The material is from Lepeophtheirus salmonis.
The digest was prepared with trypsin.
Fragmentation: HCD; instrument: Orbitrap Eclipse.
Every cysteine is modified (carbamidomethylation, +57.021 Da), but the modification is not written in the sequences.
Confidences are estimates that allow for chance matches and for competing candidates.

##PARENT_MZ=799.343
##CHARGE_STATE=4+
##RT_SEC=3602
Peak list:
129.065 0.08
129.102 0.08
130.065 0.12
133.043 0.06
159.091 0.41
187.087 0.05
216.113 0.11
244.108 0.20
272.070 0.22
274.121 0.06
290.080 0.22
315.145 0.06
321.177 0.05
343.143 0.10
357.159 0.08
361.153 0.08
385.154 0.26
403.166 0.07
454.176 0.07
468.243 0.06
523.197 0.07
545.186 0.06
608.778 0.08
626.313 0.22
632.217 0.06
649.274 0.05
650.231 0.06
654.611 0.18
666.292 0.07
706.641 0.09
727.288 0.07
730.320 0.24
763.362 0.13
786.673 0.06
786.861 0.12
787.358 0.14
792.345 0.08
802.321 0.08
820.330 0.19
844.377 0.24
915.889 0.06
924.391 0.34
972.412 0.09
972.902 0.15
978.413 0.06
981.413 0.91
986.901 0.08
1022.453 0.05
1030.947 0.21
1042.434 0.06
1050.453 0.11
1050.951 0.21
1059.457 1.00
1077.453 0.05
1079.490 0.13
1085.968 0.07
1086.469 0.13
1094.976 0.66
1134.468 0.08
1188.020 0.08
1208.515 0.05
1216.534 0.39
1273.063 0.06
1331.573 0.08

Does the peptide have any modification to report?
No, nothing to report.

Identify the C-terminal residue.
K, lysine.

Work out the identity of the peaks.
* 321.177 = y3 +SSK
* 468.243 = y4 +F
* 626.313 = y6 +GT
* 1079.490 = y10
* 608.778 = y11^2 +H
* 1331.573 = y12 +D
* 666.292 = y12^2
* 730.320 = y13^2 +Q
* 786.861 = y14^2 +L
* 844.377 = y15^2 +D
* 924.391 = y16^2 +C
* 981.413 = y17^2 +N
* 654.611 = y17^3
* 1030.947 = y18^2 +V
* 1059.457 = y19^2 +G
* 706.641 = y19^3
* 1094.976 = y20^2 +A
* 1188.020 = y21^2 +W
* 792.345 = y21^3
* 1273.063 = y23^2 +LG
* 290.080 = b2 +EC
* 403.166 = b3 +I
* 650.231 = b5 +CS
* 820.330 = b7 +LG
* 1077.453 = b9 +WA
* 1134.468 = b10 +G
* 129.102 = y1-H2O
* 972.412 = y17-H2O^2
* 972.902 = y17-NH3^2
* 1050.453 = y19-H2O^2
* 1050.951 = y19-NH3^2
* 1085.968 = y20-H2O^2
* 1086.469 = y20-NH3^2
* 272.070 = b2-H2O
* 385.154 = b3-H2O
* 545.186 = b4-H2O
* 632.217 = b5-H2O
* 802.321 = b7-H2O
* 129.065 = internal-AG
* 216.113 = internal-GW-CO
* 244.108 = internal-GW
* 274.121 = internal-CI
* 315.145 = internal-GWA
* 343.143 = internal-ICS-H2O
* 361.153 = internal-ICS
* 133.043 = immonium C(cam)
* 159.091 = immonium W
* 787.358 = y14^2+i

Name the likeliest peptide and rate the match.
ECICSLGWAGVNCDLQDHGCVHGTFSSK
Confidence in the match: near certain, 99%
Other candidates: none found

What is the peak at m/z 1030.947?
Peak at m/z 1030.947, assigned y18^2: the last 18 residues (VNCDLQDHGCVHGTFSSK), charge 2+.

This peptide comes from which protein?
Female cement gland secreted 3 (A0A649ZU48), residues 117 to 144 (shared; other genes: 1).